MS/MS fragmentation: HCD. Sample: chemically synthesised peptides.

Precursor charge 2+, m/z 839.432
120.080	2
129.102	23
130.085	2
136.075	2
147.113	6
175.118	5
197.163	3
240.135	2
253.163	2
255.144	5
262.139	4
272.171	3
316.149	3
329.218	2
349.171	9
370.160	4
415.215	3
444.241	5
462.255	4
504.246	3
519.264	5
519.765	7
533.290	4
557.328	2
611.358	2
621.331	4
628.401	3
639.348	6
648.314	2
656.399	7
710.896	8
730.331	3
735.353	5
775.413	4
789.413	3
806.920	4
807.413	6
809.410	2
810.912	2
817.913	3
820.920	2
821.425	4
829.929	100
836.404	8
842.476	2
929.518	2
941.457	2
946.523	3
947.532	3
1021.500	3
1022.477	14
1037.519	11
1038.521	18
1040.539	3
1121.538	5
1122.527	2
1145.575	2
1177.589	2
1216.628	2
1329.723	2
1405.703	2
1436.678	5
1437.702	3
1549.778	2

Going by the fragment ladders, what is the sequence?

The precursor at m/z 839.432, charge 2+, has a neutral mass of 1676.849 Da.

Beginning at water plus a proton (19.018), read the y ions from the C-terminus:
y1 147.113: +128.095 = K
y2 262.139: +115.026 = D
y3 349.171: +87.032 = S
y4 462.255: +113.084 = L/I
y5 533.290: +71.035 = A
y6 648.314: +115.024 = D
y7 735.353: +87.039 = S
y8 836.404: +101.051 = T
y9 1022.477: +186.073 = W
y10 1121.538: +99.061 = V
y(n) 1436.678: +315.140 = a gap that fits E + W (order open)
y(n) 1549.778: +113.100 = L/I
Intact peptide (MH+) less the final y ion: 128.08 = K

Beginning at a proton (1.007), read the b ions from the N-terminus:
b(n) 329.218: +328.211 = unidentified residues
b(n) 444.241: +115.023 = D
b(n) 557.328: +113.087 = L/I
b(n) 656.399: +99.071 = V
b(n) 842.476: +186.077 = W
b(n) 1145.575: +303.099 = unidentified residues
b(n) 1216.628: +71.053 = A
b(n) 1329.723: +113.095 = L/I
Remainder from the last b ion to MH+ minus water: 330.12 = unidentified residues

Between the cleavages of b 329.218 and y 1436.678, by the precursor mass: 87.03 = S

The spectrum matches KLSDLVWTSDALSDK, whose calculated mass is 1676.862 Da. Telling L from I takes more than these masses.

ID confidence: strong
Annotation: 129.10 y_1-H2O+, 130.09 y_1-NH3+, 147.11 y_1+, 262.14 y_2+, 316.15 internal LSD, 329.22 b_3+, 349.17 y_3+, 415.22 internal SDLV, 444.24 b_4+, 462.26 y_4+, 533.29 y_5+, 557.33 b_5+, 628.40 a_6+, 648.31 y_6+, 656.40 b_6+, 735.35 y_7+, 836.40 y_8+, 842.48 b_7+, 1022.48 y_9+, 1121.54 y_10+, 1145.58 b_10+, 1216.63 b_11+, 1329.72 b_12+, 1436.68 y_13+, 1549.78 y_14+